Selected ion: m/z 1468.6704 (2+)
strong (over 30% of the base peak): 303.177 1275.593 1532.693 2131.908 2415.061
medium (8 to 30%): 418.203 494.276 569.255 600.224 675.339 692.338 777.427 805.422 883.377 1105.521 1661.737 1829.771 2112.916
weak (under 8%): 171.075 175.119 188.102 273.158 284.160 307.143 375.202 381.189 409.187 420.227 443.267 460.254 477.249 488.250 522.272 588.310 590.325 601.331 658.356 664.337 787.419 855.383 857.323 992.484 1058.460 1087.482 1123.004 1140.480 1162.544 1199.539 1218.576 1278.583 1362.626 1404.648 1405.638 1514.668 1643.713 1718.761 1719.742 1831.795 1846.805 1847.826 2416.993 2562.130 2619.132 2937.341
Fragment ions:
- 175.119: y1+
- 1275.593: y11+
- 1404.648: y26++
- 1514.668: b15+
- 1661.737: b16+
- 1847.826: b18+
- 1405.638: y12-NH3+
- 1532.693: y14-H2O+
- 1718.761: y16-NH3+
Suggested sequence: QEELESTEVGVQGGAFEGTHM[Oxidation]GPFVER
Confidence in the match: low
Could also be: VHTGERPYEC[Carbamidomethyl]SEC[Carbamidomethyl]GRAFSSNSHLVR selected as M+1 [very low]
The evidence is split between these peptides.
Measured neutral mass: 2935.326 Da

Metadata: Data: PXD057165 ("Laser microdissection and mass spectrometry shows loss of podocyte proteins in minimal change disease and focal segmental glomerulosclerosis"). The sample was obtained from Homo sapiens. Experimental condition: material: kidney glomeruli (laser-microdissected, FFPE biopsy); clinical group: primary focal segmental glomerulosclerosis. Protease for the digest: trypsin. Recorded on Q Exactive.